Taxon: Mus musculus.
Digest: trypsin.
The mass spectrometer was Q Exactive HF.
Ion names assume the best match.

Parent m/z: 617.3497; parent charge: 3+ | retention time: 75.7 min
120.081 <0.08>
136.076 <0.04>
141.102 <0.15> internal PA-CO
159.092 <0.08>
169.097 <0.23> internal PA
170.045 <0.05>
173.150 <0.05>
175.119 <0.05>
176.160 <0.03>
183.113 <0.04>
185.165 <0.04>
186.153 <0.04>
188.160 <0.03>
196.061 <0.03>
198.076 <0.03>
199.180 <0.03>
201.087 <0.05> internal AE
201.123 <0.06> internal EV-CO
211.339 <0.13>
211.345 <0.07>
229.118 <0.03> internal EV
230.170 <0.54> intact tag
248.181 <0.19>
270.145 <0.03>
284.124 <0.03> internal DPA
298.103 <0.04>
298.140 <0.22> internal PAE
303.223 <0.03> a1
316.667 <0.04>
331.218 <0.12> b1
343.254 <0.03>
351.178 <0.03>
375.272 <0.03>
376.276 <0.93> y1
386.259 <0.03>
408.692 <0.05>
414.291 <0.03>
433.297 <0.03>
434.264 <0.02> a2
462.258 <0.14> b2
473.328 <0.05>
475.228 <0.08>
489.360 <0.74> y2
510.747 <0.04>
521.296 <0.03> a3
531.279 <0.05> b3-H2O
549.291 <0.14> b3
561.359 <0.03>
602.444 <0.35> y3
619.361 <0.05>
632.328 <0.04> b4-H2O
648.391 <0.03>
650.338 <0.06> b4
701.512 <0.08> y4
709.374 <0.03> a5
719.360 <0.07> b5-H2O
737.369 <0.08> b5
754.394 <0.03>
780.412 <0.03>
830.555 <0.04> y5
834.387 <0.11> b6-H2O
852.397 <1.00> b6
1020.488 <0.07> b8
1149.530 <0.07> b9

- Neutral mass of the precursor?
  (m/z − 1.00728) × 3 = 1849.027 Da.

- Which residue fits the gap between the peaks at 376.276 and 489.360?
  The gap is 113.084, which matches leucine or isoleucine (L/I), residue mass 113.084.

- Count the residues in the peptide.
  Its length is 13 residues.

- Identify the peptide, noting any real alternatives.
  [TMT6plex]-TMSTSDPAEVLIK[TMT6plex], probability 99%

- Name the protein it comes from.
  Protein LYRIC (Mtdh, Q80WJ7), residues 489 to 501.

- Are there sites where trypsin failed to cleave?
  None.